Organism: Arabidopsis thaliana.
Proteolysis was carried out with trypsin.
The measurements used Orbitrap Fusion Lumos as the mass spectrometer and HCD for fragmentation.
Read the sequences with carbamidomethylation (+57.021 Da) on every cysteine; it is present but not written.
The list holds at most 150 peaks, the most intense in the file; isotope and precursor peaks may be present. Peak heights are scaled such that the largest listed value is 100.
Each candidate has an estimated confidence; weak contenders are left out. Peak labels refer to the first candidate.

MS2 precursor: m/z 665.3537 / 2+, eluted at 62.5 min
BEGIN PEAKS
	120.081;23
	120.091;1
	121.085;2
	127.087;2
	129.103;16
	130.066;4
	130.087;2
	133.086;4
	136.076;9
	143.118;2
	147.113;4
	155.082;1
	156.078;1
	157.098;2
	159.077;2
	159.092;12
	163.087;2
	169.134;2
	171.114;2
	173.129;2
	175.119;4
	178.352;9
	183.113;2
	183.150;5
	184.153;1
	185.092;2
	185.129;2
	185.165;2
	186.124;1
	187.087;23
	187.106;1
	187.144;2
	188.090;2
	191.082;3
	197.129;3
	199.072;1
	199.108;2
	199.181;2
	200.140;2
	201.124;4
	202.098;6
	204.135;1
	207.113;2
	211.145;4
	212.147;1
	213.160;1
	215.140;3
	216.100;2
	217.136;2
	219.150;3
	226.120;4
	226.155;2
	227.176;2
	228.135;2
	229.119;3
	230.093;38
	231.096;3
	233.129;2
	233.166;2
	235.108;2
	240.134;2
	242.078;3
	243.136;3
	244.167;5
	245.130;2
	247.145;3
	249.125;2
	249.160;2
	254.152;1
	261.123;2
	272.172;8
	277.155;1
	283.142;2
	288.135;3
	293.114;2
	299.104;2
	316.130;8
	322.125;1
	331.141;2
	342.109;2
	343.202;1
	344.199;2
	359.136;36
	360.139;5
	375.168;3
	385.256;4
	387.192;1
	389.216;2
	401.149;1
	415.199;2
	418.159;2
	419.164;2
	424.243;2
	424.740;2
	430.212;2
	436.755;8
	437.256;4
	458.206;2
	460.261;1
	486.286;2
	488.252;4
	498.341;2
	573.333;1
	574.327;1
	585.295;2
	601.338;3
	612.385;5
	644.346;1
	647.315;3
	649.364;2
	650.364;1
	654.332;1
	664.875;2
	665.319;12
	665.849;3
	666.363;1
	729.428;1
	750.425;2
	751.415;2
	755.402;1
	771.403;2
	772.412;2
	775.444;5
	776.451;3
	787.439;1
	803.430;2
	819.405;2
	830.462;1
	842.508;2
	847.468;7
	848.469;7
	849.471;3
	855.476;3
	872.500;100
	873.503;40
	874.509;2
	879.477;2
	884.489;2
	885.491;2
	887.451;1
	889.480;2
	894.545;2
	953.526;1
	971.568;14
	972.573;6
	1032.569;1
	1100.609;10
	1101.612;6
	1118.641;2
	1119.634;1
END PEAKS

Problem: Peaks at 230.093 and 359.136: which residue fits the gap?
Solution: The residue mass of glutamate (E) is 129.043, which matches the gap of 129.043.

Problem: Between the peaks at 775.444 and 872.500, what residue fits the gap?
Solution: Difference 97.056, in line with proline (P) (residue mass 97.053).

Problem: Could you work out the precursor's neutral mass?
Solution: Computed: 1328.693 Da. Method: (m/z − 1.00728) × 2.

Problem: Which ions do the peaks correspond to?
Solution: y1 at 175.119; y2 at 272.172; y3 at 385.256; y4 at 498.341; y5 at 612.385; y6 at 775.444; y7 at 872.500; y7++ at 436.755; y8 at 971.568; y8++ at 486.286; y9 at 1100.609; b1 at 230.093; b2 at 359.136; b3 at 458.206; y7-NH3 at 855.476; a1 at 202.098; a2 at 331.141; a3 at 430.212; internal-VP-CO at 169.134; internal-LP-CO at 183.150; internal-VP at 197.129; internal-LL-CO at 199.181; internal-NL-CO at 200.140; internal-EV-CO at 201.124; internal-LP at 211.145; internal-LL at 227.176; internal-NL at 228.135; internal-EV at 229.119; internal-PY-CO at 233.129; internal-PY at 261.123; internal-PYN at 375.168; internal-PYNL at 488.252; internal-PYNLL at 601.338; imm(Y) at 136.076; imm(W) at 159.092; internal-LP-CO 13C at 184.153; b1 13C at 231.096; b2 13C at 360.139; y7++ 13C at 437.256; y6 13C at 776.451; y7 13C at 873.503; y7 13C2 at 874.509; y8 13C at 972.573; y9 13C at 1101.612

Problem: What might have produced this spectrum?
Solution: (+43.01)-WEVPYNLLPR
P(correct): 0.90

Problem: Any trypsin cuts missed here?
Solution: Zero missed sites.

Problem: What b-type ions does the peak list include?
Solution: b1, b2 and b3.